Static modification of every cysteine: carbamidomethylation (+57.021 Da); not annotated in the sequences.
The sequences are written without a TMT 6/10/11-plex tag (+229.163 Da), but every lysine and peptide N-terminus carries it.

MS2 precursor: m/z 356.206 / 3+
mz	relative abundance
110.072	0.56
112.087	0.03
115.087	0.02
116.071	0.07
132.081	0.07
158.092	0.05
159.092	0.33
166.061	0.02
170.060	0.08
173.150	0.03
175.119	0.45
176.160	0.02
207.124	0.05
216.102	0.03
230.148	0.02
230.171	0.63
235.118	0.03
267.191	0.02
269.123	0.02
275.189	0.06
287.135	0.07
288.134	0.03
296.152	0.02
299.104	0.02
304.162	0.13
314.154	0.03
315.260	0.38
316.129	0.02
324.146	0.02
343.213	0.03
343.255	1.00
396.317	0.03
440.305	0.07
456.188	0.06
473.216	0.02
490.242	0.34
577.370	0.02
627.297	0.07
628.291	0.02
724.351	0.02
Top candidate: IPHPSMR
Chance of being right: 0.80
Runners-up: something unlisted, probability 0.20
Ion assignments: 343.255 b(1), 230.171 cleaved tag, 110.072 H immonium, 175.119 y(1), 315.260 a(1), 490.242 y(4), 440.305 b(2), 627.297 y(5), 207.124 int(PH-28), 158.092 y(1)-17, 235.118 int(PH), 314.154 y(5)^2+, 112.087 R-17 immonium, 577.370 b(3), 724.351 y(6), 473.216 y(4)-17, 316.129 int(PSM)

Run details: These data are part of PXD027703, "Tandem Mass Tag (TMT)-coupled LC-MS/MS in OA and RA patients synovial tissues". The sample material stems from Homo sapiens. Sample details: run type: fraction series; material: synovial tissue; mixed groups: rheumatoid arthritis pools and osteoarthritis pools; extract: high pH reversed-phase peptide fraction. Digestion was done with trypsin. Spectra from Q Exactive, fragmentation method HCD.